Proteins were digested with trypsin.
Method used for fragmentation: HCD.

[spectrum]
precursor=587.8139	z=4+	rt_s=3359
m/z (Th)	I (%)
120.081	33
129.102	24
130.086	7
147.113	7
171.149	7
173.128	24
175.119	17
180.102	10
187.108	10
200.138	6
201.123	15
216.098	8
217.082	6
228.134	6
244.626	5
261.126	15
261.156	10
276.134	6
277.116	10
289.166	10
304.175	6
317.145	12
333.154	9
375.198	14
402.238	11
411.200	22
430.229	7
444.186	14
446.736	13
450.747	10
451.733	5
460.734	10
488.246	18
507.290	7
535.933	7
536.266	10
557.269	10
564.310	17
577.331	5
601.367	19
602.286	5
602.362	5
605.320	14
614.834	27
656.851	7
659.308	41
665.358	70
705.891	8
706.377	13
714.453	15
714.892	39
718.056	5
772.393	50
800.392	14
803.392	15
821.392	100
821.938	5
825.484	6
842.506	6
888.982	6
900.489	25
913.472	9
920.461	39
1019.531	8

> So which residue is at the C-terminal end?
Arginine, written R.

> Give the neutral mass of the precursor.
By the relation M = (m/z − 1.00728) × 4, M is 2347.226 Da.

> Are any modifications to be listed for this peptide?
Negative.

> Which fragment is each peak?
175.119 [y1 +R] | 488.246 [y4 +PTD] | 244.626 [y4 2+] | 602.286 [y5 +N] | 659.308 [y6 +G] | 772.393 [y7 +L] | 900.489 [y8 +K] | 450.747 [y8 2+] | 507.290 [y9 2+ +L] | 564.310 [y10 2+ +N] | 614.834 [y11 2+ +T] | 665.358 [y12 2+ +T] | 714.892 [y13 2+ +V] | 821.938 [y15 2+ +DV] | 304.175 [b2 +FR] | 605.320 [b5 +GPF] | 821.392 [b7 +TD] | 411.200 [b7 2+] | 920.461 [b8 +V] | 460.734 [b8 2+] | 1019.531 [b9 +V] | 656.851 [y12-NH3 2+] | 705.891 [y13-H2O 2+] | 451.733 [b8-H2O 2+] | 173.128 [int(VT-CO)] | 200.138 [int(NL-CO)] | 201.123 [int(VT)] | 216.098 [int(TN)] | 217.082 [int(TD)] | 228.134 [int(NL)] | 317.145 [int(TTN)] | 430.229 [int(TTNL)] | 120.081 [imm. F]

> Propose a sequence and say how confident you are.
FRGPFTDVVTTNLKLGNPTDR
Estimated probability: 99%
Alternative assignments: none close

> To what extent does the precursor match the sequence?
theoretical_mz=587.8144; error=-0.8 ppm.

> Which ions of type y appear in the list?
y1, y4, y5, y6, y7, y8, y9, y10, y11, y12, y13 and y15.

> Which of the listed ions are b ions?
b2, b5, b7, b8 and b9.